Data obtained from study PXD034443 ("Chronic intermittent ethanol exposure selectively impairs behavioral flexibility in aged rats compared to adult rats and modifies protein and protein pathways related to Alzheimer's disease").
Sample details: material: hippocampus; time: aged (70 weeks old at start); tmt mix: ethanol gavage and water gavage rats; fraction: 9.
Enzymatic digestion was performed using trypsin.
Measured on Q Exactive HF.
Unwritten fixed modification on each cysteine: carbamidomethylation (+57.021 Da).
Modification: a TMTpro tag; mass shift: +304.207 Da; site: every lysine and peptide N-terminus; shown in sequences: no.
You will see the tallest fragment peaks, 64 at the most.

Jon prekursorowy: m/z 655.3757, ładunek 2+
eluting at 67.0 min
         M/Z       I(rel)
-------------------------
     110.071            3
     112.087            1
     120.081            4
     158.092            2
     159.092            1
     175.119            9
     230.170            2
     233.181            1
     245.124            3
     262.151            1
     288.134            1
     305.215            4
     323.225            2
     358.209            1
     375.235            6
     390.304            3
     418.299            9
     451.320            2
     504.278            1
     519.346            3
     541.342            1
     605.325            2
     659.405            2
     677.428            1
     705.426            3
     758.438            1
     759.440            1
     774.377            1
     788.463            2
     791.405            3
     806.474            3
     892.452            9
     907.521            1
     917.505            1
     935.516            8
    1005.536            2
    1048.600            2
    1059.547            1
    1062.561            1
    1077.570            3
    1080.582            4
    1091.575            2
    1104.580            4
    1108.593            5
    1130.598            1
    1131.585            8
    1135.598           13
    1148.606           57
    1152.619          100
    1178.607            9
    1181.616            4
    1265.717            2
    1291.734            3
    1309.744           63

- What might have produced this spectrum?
  ITWTELSR (prob. 0.99)

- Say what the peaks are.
  175.12 → y1
262.15 → y2
375.24 → y3
504.28 → y4
605.33 → y5
791.41 → y6
892.45 → y7
418.30 → b1
519.35 → b2
705.43 → b3
806.47 → b4
935.52 → b5
1048.60 → b6
158.09 → y1-NH3
245.12 → y2-NH3
358.21 → y3-NH3
774.38 → y6-NH3
788.46 → b4-H2O
917.51 → b5-H2O
390.30 → a1
677.43 → a3
907.52 → a5
1309.74 → p
112.09 → immonium R-NH3
159.09 → immonium W
305.22 → tag ion

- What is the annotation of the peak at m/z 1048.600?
  m/z 1048.600 is b6: the first 6 residues (ITWTEL), charge 1+.

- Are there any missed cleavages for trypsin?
  Zero missed sites.

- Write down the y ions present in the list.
  y1, y2, y3, y4, y5, y6 and y7.

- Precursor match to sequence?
  +0.5 ppm, based on a calculated m/z of 655.3754.